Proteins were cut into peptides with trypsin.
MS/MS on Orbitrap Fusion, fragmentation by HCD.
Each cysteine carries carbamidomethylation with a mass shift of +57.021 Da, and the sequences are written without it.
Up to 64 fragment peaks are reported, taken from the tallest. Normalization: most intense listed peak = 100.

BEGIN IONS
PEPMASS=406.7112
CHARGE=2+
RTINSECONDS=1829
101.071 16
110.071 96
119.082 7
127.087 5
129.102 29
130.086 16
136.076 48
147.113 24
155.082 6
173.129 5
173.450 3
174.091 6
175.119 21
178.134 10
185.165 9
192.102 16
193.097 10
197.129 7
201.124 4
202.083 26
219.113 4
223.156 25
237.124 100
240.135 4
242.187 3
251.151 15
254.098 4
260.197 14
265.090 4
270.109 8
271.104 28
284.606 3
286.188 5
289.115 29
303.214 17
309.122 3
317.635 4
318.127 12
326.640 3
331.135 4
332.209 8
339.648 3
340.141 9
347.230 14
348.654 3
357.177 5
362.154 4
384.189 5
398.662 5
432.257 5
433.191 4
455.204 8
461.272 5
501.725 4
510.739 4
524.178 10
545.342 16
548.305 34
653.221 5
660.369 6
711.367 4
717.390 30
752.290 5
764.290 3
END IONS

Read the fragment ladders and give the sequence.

For the precursor at m/z 406.7112 in charge state 2+, the neutral mass is 811.408 Da.

Series: y; read from: C-terminus; start: water plus a proton (19.018):
y1 147.113: +128.095 = K
y2 260.197: +113.084 = L/I
y3 347.230: +87.033 = S
y4 461.272: +114.042 = N
y5 548.305: +87.033 = S
y6 711.367: +163.062 = Y
Last y -> MH+ (whole peptide): 101.05 = T

Answer: the peptide is TYSNSLK, with calculated mass 811.408 Da. Note that the steps do not separate L from I.

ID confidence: very strong
Peak assignments: 129.102 -> y1-H2O; 130.086 -> y1-NH3; 136.076 -> imm(Y); 147.113 -> y1; 237.124 -> a2; 242.187 -> y2-H2O; 260.197 -> y2; 271.104 -> SNS-H2O internal; 289.115 -> SNS internal; 347.230 -> y3; 461.272 -> y4; 548.305 -> y5; 711.367 -> y6